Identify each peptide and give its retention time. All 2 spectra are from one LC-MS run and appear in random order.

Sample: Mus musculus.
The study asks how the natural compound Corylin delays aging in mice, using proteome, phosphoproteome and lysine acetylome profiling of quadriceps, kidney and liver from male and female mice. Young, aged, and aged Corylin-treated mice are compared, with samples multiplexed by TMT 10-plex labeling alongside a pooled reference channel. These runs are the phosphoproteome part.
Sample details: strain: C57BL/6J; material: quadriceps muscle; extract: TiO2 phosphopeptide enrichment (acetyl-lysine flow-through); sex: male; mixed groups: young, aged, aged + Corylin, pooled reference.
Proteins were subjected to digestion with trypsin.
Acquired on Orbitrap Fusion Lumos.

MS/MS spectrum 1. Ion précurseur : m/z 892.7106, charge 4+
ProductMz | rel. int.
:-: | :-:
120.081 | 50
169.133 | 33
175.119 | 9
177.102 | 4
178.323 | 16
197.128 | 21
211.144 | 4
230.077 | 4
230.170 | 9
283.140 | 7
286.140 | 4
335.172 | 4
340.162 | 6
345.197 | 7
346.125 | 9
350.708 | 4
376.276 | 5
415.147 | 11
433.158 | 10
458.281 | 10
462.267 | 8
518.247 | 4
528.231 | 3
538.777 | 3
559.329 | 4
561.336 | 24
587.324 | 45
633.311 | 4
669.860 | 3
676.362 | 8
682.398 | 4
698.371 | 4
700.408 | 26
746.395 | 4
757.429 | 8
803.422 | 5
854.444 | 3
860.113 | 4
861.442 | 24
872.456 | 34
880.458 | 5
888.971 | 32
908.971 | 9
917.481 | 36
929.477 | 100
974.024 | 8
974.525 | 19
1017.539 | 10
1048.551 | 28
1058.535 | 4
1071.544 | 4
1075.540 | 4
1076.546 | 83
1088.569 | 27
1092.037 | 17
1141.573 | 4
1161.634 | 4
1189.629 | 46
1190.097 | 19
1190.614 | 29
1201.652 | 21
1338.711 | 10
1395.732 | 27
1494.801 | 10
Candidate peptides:
1. (tmt)-DIEIGDGFLPVC(mmts)SLGPGQVGHLNLGQDVSSLR: 0.99
Ion assignments:
- y1, 175.119
- y4, 462.267
- y5, 561.336
- y6, 676.362
- y8, 861.442
- y9, 974.525
- y10, 1088.569
- y11, 1201.652
- y12, 1338.711
- y12++, 669.860
- y13, 1395.732
- y13++, 698.371
- y14, 1494.801
- y17++, 888.971
- y18++, 917.481
- y19++, 974.024
- y20++, 1017.539
- y21++, 1092.037
- y22++, 1141.573
- y23++, 1190.097
- y25+++, 880.458
- b1, 345.197
- b2, 458.281
- b3, 587.324
- b4, 700.408
- b5, 757.429
- b6, 872.456
- b7, 929.477
- b8, 1076.546
- b9, 1189.629
- y10-NH3, 1071.544
- y15-NH3++, 803.422
- y18-NH3++, 908.971
- b4-H2O, 682.398
- b6-H2O, 854.444
- b8-H2O, 1058.535
- a3, 559.329
- a8, 1048.551
- a9, 1161.634
- int PV-CO, 169.133
- int PV, 197.128
- int LP, 211.144
- int GDG, 230.077
- int PGQ, 283.140
- int IGD, 286.140
- int GPGQ, 340.162
- int PVC(mmts), 346.125
- int PVC(mmts)S, 433.158
- Imm-F, 120.081
- whole tag, 230.170
Elution time: 82.6 minutes

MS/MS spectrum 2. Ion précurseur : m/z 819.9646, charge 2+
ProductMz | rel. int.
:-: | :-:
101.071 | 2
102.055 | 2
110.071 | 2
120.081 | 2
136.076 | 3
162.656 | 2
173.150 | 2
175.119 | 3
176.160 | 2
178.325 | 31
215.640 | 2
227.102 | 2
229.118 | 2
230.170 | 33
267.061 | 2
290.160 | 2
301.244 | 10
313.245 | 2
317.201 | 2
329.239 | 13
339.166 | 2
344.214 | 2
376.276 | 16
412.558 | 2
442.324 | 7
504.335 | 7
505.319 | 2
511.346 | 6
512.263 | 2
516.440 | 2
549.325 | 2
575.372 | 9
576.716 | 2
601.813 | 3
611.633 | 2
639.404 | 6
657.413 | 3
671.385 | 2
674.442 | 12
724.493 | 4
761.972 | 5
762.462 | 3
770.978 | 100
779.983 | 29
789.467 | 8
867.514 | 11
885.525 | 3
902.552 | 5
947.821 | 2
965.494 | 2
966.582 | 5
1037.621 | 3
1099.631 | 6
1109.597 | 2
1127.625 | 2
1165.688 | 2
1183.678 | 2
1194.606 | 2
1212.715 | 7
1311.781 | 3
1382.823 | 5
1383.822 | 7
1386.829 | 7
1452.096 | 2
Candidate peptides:
1. (tmt)-VLS(ph)QIDVAQK(tmt): 0.99
Ion assignments:
- y1, 376.276
- y2, 504.335
- y3, 575.372
- y4, 674.442
- y5, 789.467
- y6, 902.552
- b1, 329.239
- b2, 442.324
- b6, 965.494
- y4-NH3, 657.413
- y6-NH3, 885.525
- y8-H3PO4, 1099.631
- y9-H3PO4, 1212.715
- b3-H3PO4, 511.346
- b4-H3PO4, 639.404
- b6-H3PO4, 867.514
- b7-H3PO4, 966.582
- b8-H3PO4, 1037.621
- b9-H3PO4, 1165.688
- a1, 301.244
- precursor-H3PO4++, 770.978
- int ID, 229.118
- Imm-Q, 101.071
- whole tag, 230.170
Elution time: 60.1 minutes